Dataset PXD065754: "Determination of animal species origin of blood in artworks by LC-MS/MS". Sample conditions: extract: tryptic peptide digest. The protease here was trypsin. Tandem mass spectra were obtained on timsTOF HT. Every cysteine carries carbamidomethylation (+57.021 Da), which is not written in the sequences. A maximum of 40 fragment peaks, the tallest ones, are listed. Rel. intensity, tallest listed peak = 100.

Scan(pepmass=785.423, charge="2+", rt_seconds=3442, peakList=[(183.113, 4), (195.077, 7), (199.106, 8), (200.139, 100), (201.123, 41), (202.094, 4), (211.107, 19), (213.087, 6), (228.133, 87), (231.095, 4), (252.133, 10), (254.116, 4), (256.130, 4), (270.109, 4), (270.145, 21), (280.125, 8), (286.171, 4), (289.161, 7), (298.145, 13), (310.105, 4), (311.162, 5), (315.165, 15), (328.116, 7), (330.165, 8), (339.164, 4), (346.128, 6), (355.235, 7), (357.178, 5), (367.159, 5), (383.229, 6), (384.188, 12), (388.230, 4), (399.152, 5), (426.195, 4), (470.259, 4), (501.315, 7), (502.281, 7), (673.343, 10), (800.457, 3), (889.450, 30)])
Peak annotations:
- y4, 502.281
- y6 +GN, 673.343
- b2 +NL, 228.133
- b3 +S, 315.165
- b2-NH3, 211.107
- b3-NH3, 298.145
- b4-H2O, 384.188
- a2, 200.139
- int. LS-H2O, 183.113
- int. PT, 199.106
- int. LS, 201.123
- int. PTA-H2O, 252.133
- int. PTA, 270.145
- int. AILG, 355.235
- int. SPTA, 357.178
- int. PTAI, 383.229
Likeliest peptide: NLSSPTAILGNPMVR
Certainty: long shot, 30%